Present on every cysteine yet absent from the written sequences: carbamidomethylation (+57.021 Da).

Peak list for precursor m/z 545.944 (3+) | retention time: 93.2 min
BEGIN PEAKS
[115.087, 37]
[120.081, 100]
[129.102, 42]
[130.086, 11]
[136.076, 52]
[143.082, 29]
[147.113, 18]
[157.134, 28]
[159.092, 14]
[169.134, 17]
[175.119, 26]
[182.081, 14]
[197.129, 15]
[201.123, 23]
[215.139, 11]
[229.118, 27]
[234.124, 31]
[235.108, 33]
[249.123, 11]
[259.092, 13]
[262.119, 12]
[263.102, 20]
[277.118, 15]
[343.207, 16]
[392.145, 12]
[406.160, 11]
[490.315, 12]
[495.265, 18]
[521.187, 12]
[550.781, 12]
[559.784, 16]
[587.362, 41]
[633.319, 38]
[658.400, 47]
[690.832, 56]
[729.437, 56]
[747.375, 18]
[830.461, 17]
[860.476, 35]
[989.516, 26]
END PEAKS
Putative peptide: AAIDFEEMAAGLNKR
Chance of being right: 99%
Other possibilities: none found
Elemental formula: C70H114N20O23S; Theoretical neutral mass: 1634.8086 Da; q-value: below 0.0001; Source protein: Signal recognition particle 54 kDa protein (NEMVEDRAFT_v1g238119, A7RGP5); Protein positions: 58-72; Protein's organism: Nematostella vectensis; Precursor neutral mass: 1634.810 Da; Order not shown by the fragments: G11-K14
Annotated peaks: {"a(2)": 115.087, "Imm-F": 120.081, "b(2)": 143.082, "y(1)": 175.119, "internal ID-CO": 201.123, "internal ID": 229.118, "internal DF-CO": 235.108, "internal FE-CO": 249.123, "internal EE": 259.092, "internal DF": 263.102, "internal FE": 277.118, "internal DFE": 392.145, "internal FEE": 406.160, "y(9)++": 495.265, "internal DFEE": 521.187, "y(10)-H2O++": 550.781, "y(10)++": 559.784, "y(5)": 587.362, "y(11)++": 633.319, "y(6)": 658.400, "y(12)++": 690.832, "y(7)": 729.437, "y(13)++": 747.375, "y(8)": 860.476, "y(9)": 989.516}

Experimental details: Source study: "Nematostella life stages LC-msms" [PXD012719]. Derived from Nematostella vectensis. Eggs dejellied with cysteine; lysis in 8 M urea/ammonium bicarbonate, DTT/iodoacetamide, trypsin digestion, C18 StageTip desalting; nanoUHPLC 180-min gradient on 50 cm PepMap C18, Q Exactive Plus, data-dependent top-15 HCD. Enzymatic digestion was performed using trypsin. Dissociation method: HCD.